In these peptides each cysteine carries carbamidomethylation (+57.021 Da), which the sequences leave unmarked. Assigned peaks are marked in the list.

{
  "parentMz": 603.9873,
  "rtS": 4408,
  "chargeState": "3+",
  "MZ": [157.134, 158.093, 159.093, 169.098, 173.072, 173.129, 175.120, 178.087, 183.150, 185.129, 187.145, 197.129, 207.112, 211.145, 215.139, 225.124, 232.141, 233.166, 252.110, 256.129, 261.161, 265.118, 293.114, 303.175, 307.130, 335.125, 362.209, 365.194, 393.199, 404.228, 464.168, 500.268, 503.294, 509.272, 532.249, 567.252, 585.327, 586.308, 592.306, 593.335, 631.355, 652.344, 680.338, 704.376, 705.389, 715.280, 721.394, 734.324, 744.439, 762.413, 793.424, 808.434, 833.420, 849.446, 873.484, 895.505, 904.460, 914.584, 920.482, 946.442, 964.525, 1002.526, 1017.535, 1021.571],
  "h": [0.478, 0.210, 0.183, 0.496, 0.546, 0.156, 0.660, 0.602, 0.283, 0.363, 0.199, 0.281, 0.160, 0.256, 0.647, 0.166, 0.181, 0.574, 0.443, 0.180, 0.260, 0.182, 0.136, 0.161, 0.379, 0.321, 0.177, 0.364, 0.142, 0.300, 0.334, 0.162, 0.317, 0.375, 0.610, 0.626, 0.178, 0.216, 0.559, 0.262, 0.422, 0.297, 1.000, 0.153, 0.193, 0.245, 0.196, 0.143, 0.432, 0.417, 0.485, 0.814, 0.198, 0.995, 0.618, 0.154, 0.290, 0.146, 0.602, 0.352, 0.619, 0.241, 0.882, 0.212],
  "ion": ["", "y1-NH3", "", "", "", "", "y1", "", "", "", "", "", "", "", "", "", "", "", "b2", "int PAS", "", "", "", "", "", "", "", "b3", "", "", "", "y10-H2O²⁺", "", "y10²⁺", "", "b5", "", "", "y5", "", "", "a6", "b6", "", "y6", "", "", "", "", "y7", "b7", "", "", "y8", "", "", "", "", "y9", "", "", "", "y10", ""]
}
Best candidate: NHISDLIPASGISQTTR
Match confidence: firm, 99%
Formula: C76H128N24O27
Explained intensity: 36%
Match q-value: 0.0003
Protein match: Serpin-6 (100126553, A8IE37)
Protein positions: 176-192
Residues whose order the peaks leave open: N1-H2, S4-D5, S13-T16

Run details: The sample originates from Bombyx mori. The sample: material: whole animal; time: pupa, day 3 post-pupation; stage: pupa. The digest was prepared with trypsin. The instrument was Orbitrap Exploris 480, and the fragmentation method was HCD.